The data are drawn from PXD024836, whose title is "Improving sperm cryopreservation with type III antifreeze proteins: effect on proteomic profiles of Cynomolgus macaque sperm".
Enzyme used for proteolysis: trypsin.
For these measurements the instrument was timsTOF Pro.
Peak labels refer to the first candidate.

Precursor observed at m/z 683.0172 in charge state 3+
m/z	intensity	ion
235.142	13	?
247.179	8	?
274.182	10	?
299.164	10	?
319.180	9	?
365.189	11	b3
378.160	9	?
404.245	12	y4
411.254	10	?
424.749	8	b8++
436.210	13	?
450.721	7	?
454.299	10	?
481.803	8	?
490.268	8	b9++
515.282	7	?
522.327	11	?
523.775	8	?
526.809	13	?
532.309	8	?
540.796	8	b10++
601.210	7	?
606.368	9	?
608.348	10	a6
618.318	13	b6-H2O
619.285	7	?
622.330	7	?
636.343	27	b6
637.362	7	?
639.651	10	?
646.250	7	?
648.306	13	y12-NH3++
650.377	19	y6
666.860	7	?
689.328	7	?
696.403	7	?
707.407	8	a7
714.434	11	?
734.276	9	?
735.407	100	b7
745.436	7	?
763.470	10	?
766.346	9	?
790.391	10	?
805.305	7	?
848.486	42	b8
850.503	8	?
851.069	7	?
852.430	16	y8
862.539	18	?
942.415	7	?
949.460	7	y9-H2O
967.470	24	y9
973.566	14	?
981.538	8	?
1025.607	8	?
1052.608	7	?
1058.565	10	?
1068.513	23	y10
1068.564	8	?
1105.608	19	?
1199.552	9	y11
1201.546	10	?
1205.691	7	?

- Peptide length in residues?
  19 residues.

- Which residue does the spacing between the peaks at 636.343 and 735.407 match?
  They sit 99.064 apart, and that matches valine (V) (residue mass 99.068).

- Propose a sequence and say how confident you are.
  LHNITGVLMTDSDFVSAVK, 0.99

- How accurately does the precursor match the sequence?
  Since the calculated m/z is 683.0225, the error works out to -7.7 ppm.

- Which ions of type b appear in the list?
  b3, b6, b7, b8, b9 and b10.